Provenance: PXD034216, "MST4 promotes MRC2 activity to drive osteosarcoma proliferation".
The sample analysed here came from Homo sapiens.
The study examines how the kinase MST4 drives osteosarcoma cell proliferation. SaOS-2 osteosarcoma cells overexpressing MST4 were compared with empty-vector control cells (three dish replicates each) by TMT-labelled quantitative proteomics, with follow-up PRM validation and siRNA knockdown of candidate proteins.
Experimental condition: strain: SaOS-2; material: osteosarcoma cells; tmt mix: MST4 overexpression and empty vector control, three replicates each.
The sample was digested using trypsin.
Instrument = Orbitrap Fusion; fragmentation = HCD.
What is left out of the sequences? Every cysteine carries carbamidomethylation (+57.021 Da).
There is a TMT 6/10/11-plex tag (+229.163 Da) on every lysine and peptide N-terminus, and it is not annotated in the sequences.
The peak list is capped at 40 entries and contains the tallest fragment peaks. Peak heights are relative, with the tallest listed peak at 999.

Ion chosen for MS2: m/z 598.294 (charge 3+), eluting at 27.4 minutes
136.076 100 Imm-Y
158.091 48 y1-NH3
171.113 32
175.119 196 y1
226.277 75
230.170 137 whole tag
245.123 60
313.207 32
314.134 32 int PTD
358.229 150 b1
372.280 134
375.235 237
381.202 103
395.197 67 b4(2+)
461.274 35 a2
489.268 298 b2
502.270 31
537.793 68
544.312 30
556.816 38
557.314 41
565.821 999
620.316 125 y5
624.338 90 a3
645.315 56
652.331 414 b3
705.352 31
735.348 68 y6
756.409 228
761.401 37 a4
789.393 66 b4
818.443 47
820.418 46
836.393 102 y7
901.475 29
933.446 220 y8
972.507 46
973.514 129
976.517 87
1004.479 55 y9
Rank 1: QMYHAPTDCATIR 99%
PTMs: only the fixed ones
Chemical formula: C73[13C]4H122N21[15N]O23S2
Monoisotopic mass: 1791.8599 Da
Share of listed intensity explained: 46%
Bonds covered: 9 of 12
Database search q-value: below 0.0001
Protein match: E3 ubiquitin-protein ligase ARIH2 (ARIH2, O95376)
Protein positions: 262-274
Taxon: Homo sapiens
Observed mass: 1791.860 Da